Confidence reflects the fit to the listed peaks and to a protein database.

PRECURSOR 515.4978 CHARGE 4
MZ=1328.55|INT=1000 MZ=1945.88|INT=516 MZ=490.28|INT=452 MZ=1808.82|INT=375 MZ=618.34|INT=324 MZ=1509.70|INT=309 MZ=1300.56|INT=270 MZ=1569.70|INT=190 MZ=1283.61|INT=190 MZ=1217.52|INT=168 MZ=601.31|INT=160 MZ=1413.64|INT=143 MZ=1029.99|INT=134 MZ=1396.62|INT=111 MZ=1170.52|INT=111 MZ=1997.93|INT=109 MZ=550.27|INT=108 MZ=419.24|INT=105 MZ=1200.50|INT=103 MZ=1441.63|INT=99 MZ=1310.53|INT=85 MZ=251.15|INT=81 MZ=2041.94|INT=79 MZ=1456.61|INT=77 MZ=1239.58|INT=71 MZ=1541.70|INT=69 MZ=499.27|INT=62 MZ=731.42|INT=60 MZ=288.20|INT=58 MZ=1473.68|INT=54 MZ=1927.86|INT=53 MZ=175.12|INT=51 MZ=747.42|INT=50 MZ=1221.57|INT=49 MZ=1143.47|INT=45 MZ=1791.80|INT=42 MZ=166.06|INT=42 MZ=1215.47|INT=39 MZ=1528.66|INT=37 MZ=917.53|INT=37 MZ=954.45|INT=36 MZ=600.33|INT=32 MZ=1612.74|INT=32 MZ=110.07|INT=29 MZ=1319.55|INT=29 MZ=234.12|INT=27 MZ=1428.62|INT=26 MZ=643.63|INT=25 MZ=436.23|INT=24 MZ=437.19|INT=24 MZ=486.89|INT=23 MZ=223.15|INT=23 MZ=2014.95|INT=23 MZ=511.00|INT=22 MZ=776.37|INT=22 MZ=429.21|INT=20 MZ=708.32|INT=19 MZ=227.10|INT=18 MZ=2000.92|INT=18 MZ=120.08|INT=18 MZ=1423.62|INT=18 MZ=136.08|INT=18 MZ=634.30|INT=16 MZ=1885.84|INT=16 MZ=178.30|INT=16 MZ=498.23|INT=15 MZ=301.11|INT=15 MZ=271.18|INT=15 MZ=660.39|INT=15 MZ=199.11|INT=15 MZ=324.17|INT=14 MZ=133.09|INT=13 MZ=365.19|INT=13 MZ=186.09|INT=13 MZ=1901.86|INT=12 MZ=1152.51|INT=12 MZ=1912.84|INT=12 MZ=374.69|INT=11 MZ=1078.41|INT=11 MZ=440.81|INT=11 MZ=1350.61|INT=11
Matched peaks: y1 +R at 175.12, y2 +L at 288.20, y3 +M at 419.24, y4 +A at 490.28, y5 +Q at 618.34, y6 +I at 731.42, y10 at 1170.52, y11 +L at 1283.61, y13 +PE at 1509.70, y16 +NAN at 1808.82, y17 +H at 1945.88, b2 +IH at 251.15, b3 +N at 365.19, b4 +A at 436.23, b5 +N at 550.27, b6++ +P at 324.17, b7 +E at 776.37, b10 +LTD(ca) at 1143.47, b11 +G at 1200.50, b12 +Q at 1328.55, b13 +I at 1441.63, b14 +Q at 1569.70, y2-NH3 at 271.18, y5-NH3 at 601.31, y10-H2O at 1152.51, y16-NH3 at 1791.80, y17-H2O at 1927.86, b12-H2O at 1310.53, b13-H2O at 1423.62, a2 at 223.15, a12 at 1300.56, a13 at 1413.64, a14 at 1541.70, p-H2O++++ at 511.00, p++ at 1029.99, int. NA at 186.09, int. PE-CO at 199.11, int. PE at 227.10, int. HNAN at 437.19, imm(H) at 110.07
Suggested sequence: IHNANPELTDGQIQAMLR, carrying a calcium ion in place of two protons (+37.947 Da) at an undetermined site
Estimated probability: 0.90
Neutral mass: 2057.962 Da

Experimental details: Sample origin: Homo sapiens. Affinity purification-mass spectrometry of Twin-Strep-tagged PD-1 expressed in Jurkat T cells to define the PD-1 interactome after contact with Raji B cells, with or without PD-L1 and the superantigen SEE. Cells were lysed before or 2 and 5 min after contact, with untagged PD-1 Jurkat cells as specificity controls, in three biological replicates. The runs here are peak lists from data-dependent runs used for spectral library building. The sample: strain: Jurkat T cells with Raji B cells; material: cell lysate; extract: Strep-Tactin affinity purification of PD-1 complexes. Cleavage enzyme: trypsin. Recorded on Orbitrap Fusion Lumos. Where isotope peaks gave a fragment's charge, it was converted to its singly charged m/z.